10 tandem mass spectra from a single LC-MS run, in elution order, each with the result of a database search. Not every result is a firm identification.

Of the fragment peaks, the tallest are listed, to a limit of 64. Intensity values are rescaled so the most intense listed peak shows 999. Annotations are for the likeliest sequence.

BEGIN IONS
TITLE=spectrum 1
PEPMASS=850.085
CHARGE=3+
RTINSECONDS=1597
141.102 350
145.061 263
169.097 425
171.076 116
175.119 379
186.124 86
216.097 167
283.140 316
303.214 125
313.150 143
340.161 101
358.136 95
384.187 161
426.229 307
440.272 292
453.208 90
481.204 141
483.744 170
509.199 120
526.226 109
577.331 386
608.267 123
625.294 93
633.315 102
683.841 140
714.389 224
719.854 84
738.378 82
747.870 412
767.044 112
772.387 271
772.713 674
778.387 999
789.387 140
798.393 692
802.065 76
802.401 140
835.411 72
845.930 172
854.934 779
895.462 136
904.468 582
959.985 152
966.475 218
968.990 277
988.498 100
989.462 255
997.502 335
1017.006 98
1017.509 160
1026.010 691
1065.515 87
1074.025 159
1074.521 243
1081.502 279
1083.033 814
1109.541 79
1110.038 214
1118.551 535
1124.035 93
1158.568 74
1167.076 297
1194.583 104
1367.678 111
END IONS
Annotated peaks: no assignments
Peptide call: unknown

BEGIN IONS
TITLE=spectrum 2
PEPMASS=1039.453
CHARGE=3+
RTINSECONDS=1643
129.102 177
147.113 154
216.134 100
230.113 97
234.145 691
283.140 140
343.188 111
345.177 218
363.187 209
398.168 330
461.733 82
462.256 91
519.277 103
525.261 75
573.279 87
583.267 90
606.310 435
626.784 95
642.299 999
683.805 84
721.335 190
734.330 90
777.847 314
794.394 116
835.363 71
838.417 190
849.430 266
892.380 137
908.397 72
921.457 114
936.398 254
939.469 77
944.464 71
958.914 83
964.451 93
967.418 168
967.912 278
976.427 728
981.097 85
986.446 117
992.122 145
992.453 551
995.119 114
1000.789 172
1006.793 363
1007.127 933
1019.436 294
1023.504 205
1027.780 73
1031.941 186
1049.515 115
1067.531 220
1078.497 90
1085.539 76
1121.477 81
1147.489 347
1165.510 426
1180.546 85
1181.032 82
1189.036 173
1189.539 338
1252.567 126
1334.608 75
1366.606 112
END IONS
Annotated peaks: 147.11 -> y1; 234.15 -> y2; 363.19 -> y3; 462.26 -> y4; 519.28 -> y5; 606.31 -> y6; 721.34 -> y7; 849.43 -> y8; 964.45 -> y9; 1078.50 -> y10; 1252.57 -> y12; 626.78 -> y12²⁺; 1366.61 -> y13; 683.81 -> y13²⁺; 734.33 -> y14²⁺; 777.85 -> y15²⁺; 835.36 -> y16²⁺; 892.38 -> y17²⁺; 1189.04 -> y23²⁺; 343.19 -> b2; 573.28 -> b4; 936.40 -> b7; 1165.51 -> b9; 129.10 -> y1-H2O; 216.13 -> y2-H2O; 345.18 -> y3-H2O; 1031.94 -> y20-NH3²⁺; 642.30 -> b5-H3PO4; 838.42 -> b7-H3PO4; 939.47 -> b8-H3PO4; 1019.44 -> b8-H2O; 1067.53 -> b9-H3PO4; 1147.49 -> b9-H2O; 967.42 -> b17-H2O²⁺; 908.40 -> a7; 1006.79 -> precursor-H3PO4³⁺; 230.11 -> internal TQ; 283.14 -> internal PAN; 398.17 -> internal PAND; 967.91 -> b17-H2O²⁺+i; 1007.13 -> precursor-H3PO4³⁺+i; 1189.54 -> y23²⁺+i
Peptide call: WRETS(+79.97)PVTQPANDSTNSSNDKDSGVESK
Confidence: 0.98

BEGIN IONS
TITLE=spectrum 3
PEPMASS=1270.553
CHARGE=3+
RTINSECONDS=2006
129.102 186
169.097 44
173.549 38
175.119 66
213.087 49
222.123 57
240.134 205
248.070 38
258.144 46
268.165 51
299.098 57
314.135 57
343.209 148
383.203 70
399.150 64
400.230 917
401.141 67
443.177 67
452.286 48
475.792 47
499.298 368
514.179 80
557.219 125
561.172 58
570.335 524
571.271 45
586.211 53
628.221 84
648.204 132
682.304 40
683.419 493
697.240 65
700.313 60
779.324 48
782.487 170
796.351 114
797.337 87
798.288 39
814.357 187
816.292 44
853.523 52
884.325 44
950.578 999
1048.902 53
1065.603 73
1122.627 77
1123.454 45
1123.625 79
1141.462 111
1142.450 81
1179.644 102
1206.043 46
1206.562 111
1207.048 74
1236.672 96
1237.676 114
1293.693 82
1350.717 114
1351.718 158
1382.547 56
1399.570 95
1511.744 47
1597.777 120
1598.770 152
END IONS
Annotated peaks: 175.12 -> y1; 343.21 -> y3; 400.23 -> y4; 499.30 -> y5; 570.34 -> y6; 683.42 -> y7; 782.49 -> y8; 853.52 -> y9; 950.58 -> y10; 475.79 -> y10²⁺; 1122.63 -> y11; 1179.64 -> y12; 1236.67 -> y13; 1293.69 -> y14; 1350.72 -> y15; 1597.78 -> y17; 1206.04 -> y25²⁺; 258.14 -> b2; 571.27 -> b5; 700.31 -> b6; 814.36 -> b7; 1141.46 -> b10; 1399.57 -> b13; 383.20 -> y4-NH3; 240.13 -> b2-H2O; 169.10 -> b3-H2O²⁺; 682.30 -> b6-H2O; 796.35 -> b7-H2O; 797.34 -> b7-NH3; 1123.45 -> b10-H2O; 1048.90 -> b20-NH3²⁺; 213.09 -> internal PD; 248.07 -> internal SC(+57.02); 268.17 -> internal PAV; 314.14 -> internal PTD; 399.15 -> internal PDGE; 443.18 -> internal PTDE; 452.29 -> internal PAVLA; 514.18 -> internal PDGED; 557.22 -> internal PTDEN; 586.21 -> internal PDDGSN; 628.22 -> internal PDGEDN; 1123.63 -> y11+i; 1237.68 -> y13+i; 1351.72 -> y15+i; 1598.77 -> y17+i
Peptide call: EKPTDENPDDGSNPDGEDNSVSC(+57.02)GGGGD(+57.02)PAVLAVGPAR
Confidence: 0.40
Also possible: EKPTDENPDDGSNPDGE(+57.02)DNSVSC(+57.02)GGGGDPAVLAVGPAR (0.15); EKPTDENPDDGSNPD(+57.02)GEDNSVSC(+57.02)GGGGDPAVLAVGPAR (0.05); EKPTDENPDDGSNPDGED(+57.02)NSVSC(+57.02)GGGGDPAVLAVGPAR (0.05); other (0.35)
Positional isomers that this scan does not fully resolve.

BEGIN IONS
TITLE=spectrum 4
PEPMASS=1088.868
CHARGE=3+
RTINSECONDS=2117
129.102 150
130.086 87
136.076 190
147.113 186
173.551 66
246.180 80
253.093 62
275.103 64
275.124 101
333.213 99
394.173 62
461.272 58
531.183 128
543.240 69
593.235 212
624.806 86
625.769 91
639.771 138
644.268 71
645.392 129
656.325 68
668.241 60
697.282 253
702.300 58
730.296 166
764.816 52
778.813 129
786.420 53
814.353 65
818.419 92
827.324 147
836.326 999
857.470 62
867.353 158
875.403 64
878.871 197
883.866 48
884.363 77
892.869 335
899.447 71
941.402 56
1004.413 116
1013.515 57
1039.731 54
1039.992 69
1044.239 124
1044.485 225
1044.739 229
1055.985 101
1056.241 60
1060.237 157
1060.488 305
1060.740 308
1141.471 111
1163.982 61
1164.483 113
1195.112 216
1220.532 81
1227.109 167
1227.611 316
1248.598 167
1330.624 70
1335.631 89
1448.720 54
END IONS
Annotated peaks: 147.11 -> y1; 875.40 -> y8; 1248.60 -> y11; 624.81 -> y11²⁺; 1335.63 -> y12; 1448.72 -> y13; 1330.62 -> b12; 1195.11 -> b22²⁺; 129.10 -> y1-H2O; 130.09 -> y1-NH3; 136.08 -> Y immonium
Peptide call: FEKPNSSPNSLEPSTTVLSPYISHGC(+57.02)LSSK via the M+1 peak
Confidence: 0.60
Also possible: other (0.40)

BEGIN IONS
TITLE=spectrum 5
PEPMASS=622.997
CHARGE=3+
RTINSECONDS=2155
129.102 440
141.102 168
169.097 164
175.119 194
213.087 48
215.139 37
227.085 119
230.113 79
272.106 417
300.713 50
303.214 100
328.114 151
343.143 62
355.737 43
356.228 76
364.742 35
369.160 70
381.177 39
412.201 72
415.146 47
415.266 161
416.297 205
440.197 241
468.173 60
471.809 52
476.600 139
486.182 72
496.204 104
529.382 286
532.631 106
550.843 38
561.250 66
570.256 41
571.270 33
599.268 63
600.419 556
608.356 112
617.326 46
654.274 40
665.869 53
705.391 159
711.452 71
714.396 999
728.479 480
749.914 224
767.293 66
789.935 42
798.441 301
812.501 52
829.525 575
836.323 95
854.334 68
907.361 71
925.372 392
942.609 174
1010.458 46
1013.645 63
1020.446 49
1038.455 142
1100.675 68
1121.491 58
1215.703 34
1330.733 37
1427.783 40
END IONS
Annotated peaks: 175.12 -> y1; 303.21 -> y2; 416.30 -> y3; 529.38 -> y4; 600.42 -> y5; 300.71 -> y5²⁺; 728.48 -> y6; 364.74 -> y6²⁺; 829.53 -> y7; 415.27 -> y7²⁺; 942.61 -> y8; 471.81 -> y8²⁺; 1013.65 -> y9; 1100.68 -> y10; 550.84 -> y10²⁺; 1215.70 -> y11; 608.36 -> y11²⁺; 1330.73 -> y12; 665.87 -> y12²⁺; 1427.78 -> y13; 714.40 -> y13²⁺; 749.91 -> y14²⁺; 798.44 -> y15²⁺; 532.63 -> y15³⁺; 272.11 -> b2; 369.16 -> b3; 440.20 -> b4; 854.33 -> b8; 925.37 -> b9; 1038.46 -> b10; 570.26 -> b11²⁺; 711.45 -> y6-NH3; 356.23 -> y6-NH3²⁺; 812.50 -> y7-NH3; 705.39 -> y13-H2O²⁺; 789.94 -> y15-NH3²⁺; 836.32 -> b8-H2O; 907.36 -> b9-H2O; 1020.45 -> b10-H2O; 1121.49 -> b11-H2O; 561.25 -> b11-H2O²⁺; 412.20 -> a4; 1010.46 -> a10; 617.33 -> precursor-NH3³⁺; 141.10 -> internal PA-CO; 169.10 -> internal PA; 213.09 -> internal PD; 215.14 -> internal LT; 230.11 -> internal TQ; 328.11 -> internal PDD; 381.18 -> internal PAPD; 415.15 -> internal PDDS; 486.18 -> internal PDDSA; 496.20 -> internal PAPDD; 599.27 -> internal PDDSAL
Peptide call: C(+39.99)KPAPDDSALTQALLKR
Confidence: 0.75
Also possible: other (0.25)

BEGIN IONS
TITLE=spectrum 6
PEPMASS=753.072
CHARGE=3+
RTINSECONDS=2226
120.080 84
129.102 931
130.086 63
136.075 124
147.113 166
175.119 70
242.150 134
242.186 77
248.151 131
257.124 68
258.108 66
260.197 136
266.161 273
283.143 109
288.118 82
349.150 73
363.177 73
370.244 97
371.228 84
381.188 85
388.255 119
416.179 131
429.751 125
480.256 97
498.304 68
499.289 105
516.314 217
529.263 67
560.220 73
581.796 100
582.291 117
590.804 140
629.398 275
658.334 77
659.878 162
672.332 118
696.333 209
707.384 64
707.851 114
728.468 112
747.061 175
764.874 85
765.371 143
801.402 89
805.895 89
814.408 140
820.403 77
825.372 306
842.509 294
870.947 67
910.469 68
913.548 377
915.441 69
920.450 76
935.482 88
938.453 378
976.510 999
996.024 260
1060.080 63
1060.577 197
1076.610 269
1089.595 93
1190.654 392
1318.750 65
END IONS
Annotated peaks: 147.11 -> y1; 260.20 -> y2; 388.26 -> y3; 516.31 -> y4; 629.40 -> y5; 728.47 -> y6; 842.51 -> y7; 913.55 -> y8; 1076.61 -> y9; 1190.65 -> y10; 1318.75 -> y11; 659.88 -> y11²⁺; 996.02 -> y17²⁺; 1060.08 -> y18²⁺; 266.16 -> b2; 381.19 -> b3; 480.26 -> b4; 696.33 -> b6; 825.37 -> b7; 938.45 -> b8; 590.80 -> b10²⁺; 672.33 -> b11²⁺; 707.85 -> b12²⁺; 764.87 -> b13²⁺; 814.41 -> b14²⁺; 870.95 -> b15²⁺; 129.10 -> y1-H2O; 130.09 -> y1-NH3; 242.19 -> y2-H2O; 370.24 -> y3-H2O; 371.23 -> y3-NH3; 498.30 -> y4-H2O; 499.29 -> y4-NH3; 248.15 -> b2-H2O; 363.18 -> b3-H2O; 920.45 -> b8-H2O; 581.80 -> b10-H2O²⁺; 582.29 -> b10-NH3²⁺; 805.90 -> b14-NH3²⁺; 747.06 -> precursor-NH3³⁺; 242.15 -> internal IQ; 257.12 -> internal QQ; 349.15 -> internal NYA; 136.08 -> Y immonium; 765.37 -> b13²⁺+i; 1060.58 -> y18²⁺+i
Peptide call: HKDVTDELKNYANVIQQLK via the M+1 peak
Confidence: 0.99

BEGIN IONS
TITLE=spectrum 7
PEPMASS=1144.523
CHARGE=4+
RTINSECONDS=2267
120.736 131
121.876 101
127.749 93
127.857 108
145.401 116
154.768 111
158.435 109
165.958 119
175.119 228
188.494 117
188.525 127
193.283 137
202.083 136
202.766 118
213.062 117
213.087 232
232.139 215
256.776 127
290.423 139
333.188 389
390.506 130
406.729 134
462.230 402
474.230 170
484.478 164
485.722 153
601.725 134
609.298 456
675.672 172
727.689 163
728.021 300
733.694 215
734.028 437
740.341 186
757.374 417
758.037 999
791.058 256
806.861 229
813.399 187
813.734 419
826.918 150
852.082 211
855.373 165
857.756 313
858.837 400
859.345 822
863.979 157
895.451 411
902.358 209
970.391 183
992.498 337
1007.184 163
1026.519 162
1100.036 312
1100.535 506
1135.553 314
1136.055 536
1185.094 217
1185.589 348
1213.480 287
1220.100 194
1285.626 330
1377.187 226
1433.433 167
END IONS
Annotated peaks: 175.12 -> y1; 232.14 -> y2; 333.19 -> y3; 462.23 -> y4; 609.30 -> y5; 740.34 -> y6; 855.37 -> y7; 970.39 -> y8; 1213.48 -> y10; 858.84 -> y14²⁺; 902.36 -> y15²⁺; 1100.04 -> b19²⁺; 733.69 -> b19³⁺; 1135.55 -> b20²⁺; 757.37 -> b20³⁺; 1185.09 -> b21²⁺; 1285.63 -> b23²⁺; 1026.52 -> b18-H2O²⁺; 1220.10 -> b22-NH3²⁺; 1377.19 -> b25-NH3²⁺; 734.03 -> b19³⁺+i; 859.35 -> y14²⁺+i; 1100.54 -> b19²⁺+i; 1136.06 -> b20²⁺+i; 1185.59 -> b21²⁺+i
Peptide call: HLVTHHHHRPLNGDMSLSEAVSNISSPDYQDQDDMFETGR via the M+2 peak
Confidence: 0.85
Also possible: other (0.15)

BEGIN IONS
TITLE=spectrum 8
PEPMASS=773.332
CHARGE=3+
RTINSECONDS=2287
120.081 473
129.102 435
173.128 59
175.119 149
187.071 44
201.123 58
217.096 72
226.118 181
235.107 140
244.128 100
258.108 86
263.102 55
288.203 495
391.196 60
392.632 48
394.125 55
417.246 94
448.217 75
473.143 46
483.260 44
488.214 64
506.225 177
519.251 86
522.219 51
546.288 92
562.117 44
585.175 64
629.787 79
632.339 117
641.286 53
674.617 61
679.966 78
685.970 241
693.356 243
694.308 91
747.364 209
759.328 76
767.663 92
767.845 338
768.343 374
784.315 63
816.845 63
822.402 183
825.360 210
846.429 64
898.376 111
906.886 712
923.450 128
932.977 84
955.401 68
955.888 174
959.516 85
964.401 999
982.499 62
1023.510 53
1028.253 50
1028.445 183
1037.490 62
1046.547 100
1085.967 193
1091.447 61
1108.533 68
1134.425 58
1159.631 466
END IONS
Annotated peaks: 175.12 -> y1; 288.20 -> y2; 417.25 -> y3; 546.29 -> y4; 693.36 -> y5; 822.40 -> y6; 923.45 -> y7; 1037.49 -> y8; 519.25 -> y8²⁺; 1108.53 -> y9; 694.31 -> y11²⁺; 767.85 -> y12²⁺; 825.36 -> y13²⁺; 906.89 -> y14²⁺; 964.40 -> y15²⁺; 1028.45 -> y16²⁺; 685.97 -> y16³⁺; 1085.97 -> y17²⁺; 263.10 -> b2; 391.20 -> b3; 506.23 -> b4; 784.32 -> b6; 759.33 -> y12-NH3²⁺; 816.85 -> y13-NH3²⁺; 898.38 -> y14-NH3²⁺; 955.40 -> y15-H2O²⁺; 955.89 -> y15-NH3²⁺; 488.21 -> b4-H2O; 235.11 -> a2; 767.66 -> precursor-NH3³⁺; 244.13 -> internal DK; 394.13 -> internal DYD; 522.22 -> internal DKDY; 120.08 -> F immonium; 768.34 -> y12²⁺+i
Peptide call: FDKDYDFEQANTEFEELR with a sodium ion in place of a proton (+21.982 Da) (unlocalised)
Confidence: 0.90

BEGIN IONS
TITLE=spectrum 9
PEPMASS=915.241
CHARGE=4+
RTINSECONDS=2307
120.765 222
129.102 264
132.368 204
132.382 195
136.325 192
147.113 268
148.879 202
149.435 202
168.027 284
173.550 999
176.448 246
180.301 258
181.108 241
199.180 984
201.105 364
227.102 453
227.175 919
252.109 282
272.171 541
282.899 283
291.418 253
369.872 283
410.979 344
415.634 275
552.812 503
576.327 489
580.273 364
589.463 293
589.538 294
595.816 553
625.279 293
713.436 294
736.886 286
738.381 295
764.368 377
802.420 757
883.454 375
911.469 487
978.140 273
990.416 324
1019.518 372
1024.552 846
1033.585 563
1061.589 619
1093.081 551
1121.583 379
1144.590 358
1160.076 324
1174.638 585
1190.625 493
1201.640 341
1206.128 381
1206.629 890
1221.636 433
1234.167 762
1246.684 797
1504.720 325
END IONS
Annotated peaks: 147.11 -> y1; 1190.63 -> y10; 595.82 -> y10²⁺; 1093.08 -> y19²⁺; 1206.13 -> y21²⁺; 227.18 -> b2; 1033.59 -> b11; 552.81 -> b12²⁺; 1246.68 -> b14; 1024.55 -> b21²⁺; 1234.17 -> b25²⁺; 129.10 -> y1-H2O; 199.18 -> a2; 252.11 -> internal GGH; 576.33 -> internal PPRPQ; 1206.63 -> y21²⁺+i
Peptide call: LLAQVSGGHAVAAAPEPPRPQPPPQPMSLLQM(+15.99)LNK via the M+1 peak
Confidence: 0.40
Also possible: LLAQVSGGHAVAAAPEPPRPQPPPQPM(+15.99)SLLQMLNK via the M+1 peak (0.20); other (0.40)
Positional isomers that this scan does not fully resolve.

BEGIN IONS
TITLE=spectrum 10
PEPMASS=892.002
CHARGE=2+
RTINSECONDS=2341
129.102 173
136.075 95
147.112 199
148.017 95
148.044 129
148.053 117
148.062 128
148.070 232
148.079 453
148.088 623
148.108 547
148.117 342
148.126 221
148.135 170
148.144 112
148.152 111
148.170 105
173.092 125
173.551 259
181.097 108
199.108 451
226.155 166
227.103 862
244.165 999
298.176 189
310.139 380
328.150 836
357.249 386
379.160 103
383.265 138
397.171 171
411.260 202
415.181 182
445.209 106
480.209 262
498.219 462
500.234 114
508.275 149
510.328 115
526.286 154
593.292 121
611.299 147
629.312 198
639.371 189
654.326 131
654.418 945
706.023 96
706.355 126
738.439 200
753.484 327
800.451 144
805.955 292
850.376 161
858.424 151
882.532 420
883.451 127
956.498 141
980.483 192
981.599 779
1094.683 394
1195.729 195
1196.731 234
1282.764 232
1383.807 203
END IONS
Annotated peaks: 147.11 -> y1; 244.17 -> y2; 357.25 -> y3; 654.42 -> y6; 753.48 -> y7; 882.53 -> y8; 981.60 -> y9; 1094.68 -> y10; 1195.73 -> y11; 1282.76 -> y12; 1383.81 -> y13; 173.09 -> b2; 500.23 -> b5; 129.10 -> y1-H2O; 226.16 -> y2-H2O; 298.18 -> internal VPT; 310.14 -> internal PET-H2O; 328.15 -> internal PET; 411.26 -> internal PTVL; 415.18 -> internal PETS; 629.31 -> internal PETSTI; 1196.73 -> y11+i
Peptide call: TAPETSTIVEVPTVLPK via the M+1 peak
Confidence: 0.99

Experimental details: The peptides come from proteins digested with trypsin. MS/MS acquired on Orbitrap Fusion.